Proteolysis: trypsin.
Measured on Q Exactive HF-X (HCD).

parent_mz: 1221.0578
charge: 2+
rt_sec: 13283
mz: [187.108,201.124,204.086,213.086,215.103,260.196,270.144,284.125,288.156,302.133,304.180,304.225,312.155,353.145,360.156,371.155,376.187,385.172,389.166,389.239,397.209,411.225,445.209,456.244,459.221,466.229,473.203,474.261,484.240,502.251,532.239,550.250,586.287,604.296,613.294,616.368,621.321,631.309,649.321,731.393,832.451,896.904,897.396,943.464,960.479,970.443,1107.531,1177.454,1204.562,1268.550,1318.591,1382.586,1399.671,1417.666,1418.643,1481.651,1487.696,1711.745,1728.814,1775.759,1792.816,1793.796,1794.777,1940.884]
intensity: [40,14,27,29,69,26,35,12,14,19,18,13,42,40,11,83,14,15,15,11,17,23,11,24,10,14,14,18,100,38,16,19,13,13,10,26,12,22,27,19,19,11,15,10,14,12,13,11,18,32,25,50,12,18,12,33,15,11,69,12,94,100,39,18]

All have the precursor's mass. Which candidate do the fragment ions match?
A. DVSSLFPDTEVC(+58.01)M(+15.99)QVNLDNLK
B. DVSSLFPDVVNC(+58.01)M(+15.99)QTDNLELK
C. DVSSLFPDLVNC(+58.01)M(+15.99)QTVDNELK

Candidate B, DVSSLFPDVVNC(+58.01)M(+15.99)QTDNLELK.

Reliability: good
Peak labels: {"y2": 260.196, "y3": 389.239, "y5": 616.368, "y6": 731.393, "y7": 832.451, "y9": 1107.531, "y10": 1268.550, "y11": 1382.586, "y15": 1792.816, "y15²⁺": 896.904, "y16²⁺": 970.443, "b2": 215.103, "b3": 302.133, "b4": 389.166, "b5": 502.251, "b6": 649.321, "b9": 960.479, "b13": 1481.651, "y8-NH3": 943.464, "y11-CH4SO": 1318.591, "y12-CH4SO": 1417.666, "y15-CH4SO": 1728.814, "y15-NH3": 1775.759, "b3-H2O": 284.125, "b4-H2O": 371.155, "b5-H2O": 484.240, "b6-H2O": 631.309, "a2": 187.108, "a6": 621.321, "internal SL": 201.124, "internal PD": 213.086, "internal SSL-H2O": 270.144, "internal SSL": 288.156, "internal PDV": 312.155, "internal FPD": 360.156, "internal PDVV": 411.225, "internal FPDV": 459.221}